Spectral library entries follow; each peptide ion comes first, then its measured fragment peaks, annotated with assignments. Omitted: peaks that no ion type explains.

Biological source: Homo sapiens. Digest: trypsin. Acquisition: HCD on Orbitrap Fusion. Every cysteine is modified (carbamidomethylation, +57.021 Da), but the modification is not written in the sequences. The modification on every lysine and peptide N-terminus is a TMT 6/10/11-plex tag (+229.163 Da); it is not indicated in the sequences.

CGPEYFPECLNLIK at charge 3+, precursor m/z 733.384
120.080 (I=66) imm. F
133.043 (I=12) imm. C(cam)
136.075 (I=41) imm. Y
199.107 (I=12) int(PE-CO)
200.139 (I=6) int(LN-CO)
217.135 (I=4) int(FP-CO)
227.102 (I=28) int(PE)
228.134 (I=8) int(LN)
230.169 (I=64) intact tag
245.129 (I=6) int(FP)
246.125 (I=8) int(CL-CO)
274.122 (I=5) int(CL)
359.250 (I=3) y1-NH3
362.209 (I=2) a1
376.275 (I=100) y1
387.131 (I=19) int(PEC)
390.201 (I=9) b1
447.222 (I=11) b2
489.359 (I=80) y2
500.215 (I=3) int(PECL)
602.444 (I=19) y3
614.257 (I=4) int(PECLN)
645.325 (I=12) a4
673.316 (I=53) b4
716.488 (I=25) y4
808.385 (I=24) a5
812.540 (I=3) y5-NH3
829.566 (I=8) y5
836.379 (I=66) b5
955.449 (I=20) a6
965.439 (I=2) b6-H2O
983.448 (I=48) b6
989.606 (I=6) y6
1118.651 (I=2) y7
1209.544 (I=9) b8
1369.561 (I=2) b9
Confidence: 0.99